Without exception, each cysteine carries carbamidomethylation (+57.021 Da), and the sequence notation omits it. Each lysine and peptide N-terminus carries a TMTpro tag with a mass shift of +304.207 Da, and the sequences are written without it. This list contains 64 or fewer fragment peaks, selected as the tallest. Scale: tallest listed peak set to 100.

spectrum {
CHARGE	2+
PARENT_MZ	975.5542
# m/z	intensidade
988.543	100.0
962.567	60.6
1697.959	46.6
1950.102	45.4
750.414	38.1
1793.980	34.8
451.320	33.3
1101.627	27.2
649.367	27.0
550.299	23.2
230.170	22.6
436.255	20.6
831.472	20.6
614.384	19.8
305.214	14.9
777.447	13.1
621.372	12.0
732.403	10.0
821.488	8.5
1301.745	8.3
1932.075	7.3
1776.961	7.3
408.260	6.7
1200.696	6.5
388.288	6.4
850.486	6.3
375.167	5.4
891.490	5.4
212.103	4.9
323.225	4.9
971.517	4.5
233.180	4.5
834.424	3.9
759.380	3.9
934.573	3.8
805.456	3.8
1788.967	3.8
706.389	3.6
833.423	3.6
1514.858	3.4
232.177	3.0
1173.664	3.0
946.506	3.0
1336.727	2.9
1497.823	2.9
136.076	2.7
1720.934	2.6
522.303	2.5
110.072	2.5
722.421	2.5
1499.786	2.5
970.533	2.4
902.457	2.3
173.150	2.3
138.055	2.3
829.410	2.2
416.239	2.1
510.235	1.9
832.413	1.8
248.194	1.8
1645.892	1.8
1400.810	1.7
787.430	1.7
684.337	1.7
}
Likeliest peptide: MNVTVLPNYYK, 0.99
PTMs: only the fixed ones; Theoretical neutral mass: 1949.0942 Da; Mass error: -0.2 ppm; Matched intensity: 72%; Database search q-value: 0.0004; Protein's organism: Python bivittatus; Precursor neutral mass: 1949.094 Da; Residues the ladder does not order: none
Annotation: imm. Y 136.076; PN internal 212.103; tag ion 305.214; PNY internal 375.167; a1 408.260; b1 436.255; y1 451.320; a2 522.303; b2 550.299; y2 614.384; a3 621.372; b3 649.367; a4 722.421; b4-H2O 732.403; b4 750.414; y3 777.447; b5-H2O 831.472; y4 891.490; a6 934.573; b6 962.567; y5-NH3 971.517; y5 988.543; y6 1101.627; b8 1173.664; y7 1200.696; y8 1301.745; b9 1336.727; y9 1400.810; y10-NH3 1497.823; b10 1499.786; y10 1514.858; precursor 1950.102

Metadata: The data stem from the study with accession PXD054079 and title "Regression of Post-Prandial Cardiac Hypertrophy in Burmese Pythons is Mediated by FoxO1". The sample originates from Python bivittatus. Sample details: material: heart ventricle tissue; mixed: pooled feeding timepoints (TMT multiplex). The protease here was trypsin. MS instrument: Q Exactive HF-X. Processing: isotope clusters collapsed and converted to charge 1; other peaks left as measured.